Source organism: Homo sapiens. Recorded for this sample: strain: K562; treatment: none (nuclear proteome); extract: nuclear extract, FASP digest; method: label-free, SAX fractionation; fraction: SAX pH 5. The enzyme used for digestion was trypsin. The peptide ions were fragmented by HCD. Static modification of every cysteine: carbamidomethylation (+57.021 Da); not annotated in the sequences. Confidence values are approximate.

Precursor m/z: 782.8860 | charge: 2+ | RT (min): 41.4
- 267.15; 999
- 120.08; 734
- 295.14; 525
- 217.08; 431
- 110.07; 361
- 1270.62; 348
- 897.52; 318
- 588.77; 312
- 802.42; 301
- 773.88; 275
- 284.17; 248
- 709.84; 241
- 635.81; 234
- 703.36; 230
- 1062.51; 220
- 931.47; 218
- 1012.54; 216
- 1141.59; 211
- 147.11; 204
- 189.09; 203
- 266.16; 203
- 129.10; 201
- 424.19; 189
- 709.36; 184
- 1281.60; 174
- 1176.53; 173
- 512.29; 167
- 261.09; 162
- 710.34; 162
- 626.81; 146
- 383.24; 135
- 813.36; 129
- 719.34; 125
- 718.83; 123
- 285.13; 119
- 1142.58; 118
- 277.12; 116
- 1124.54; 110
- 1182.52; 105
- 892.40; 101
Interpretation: FFEEDGSLKEVHK
Assignment confidence: confident, 99%
Modified residues: none
Chemical formula: C71H105N17O23
Theoretical neutral mass: 1563.7569 Da
Mass error: +0.3 ppm
Share of listed intensity explained: 68%
Bond coverage: 9 of 12
Interpreted peaks: {"267.15": "a(2)", "120.08": "imm(F)", "295.14": "b(2)", "110.07": "imm(H)", "1270.62": "y(11)", "897.52": "y(8)", "773.88": "precursor-H2O++", "284.17": "y(2)", "709.84": "b(12)++", "635.81": "y(11)++", "1012.54": "y(9)", "1141.59": "y(10)", "147.11": "y(1)", "266.16": "y(2)-H2O", "129.10": "y(1)-H2O", "424.19": "b(3)", "709.36": "y(12)++", "1281.60": "b(11)", "512.29": "y(4)", "626.81": "y(11)-H2O++", "383.24": "y(3)", "277.12": "FE internal", "1124.54": "y(10)-NH3", "1182.52": "b(10)"}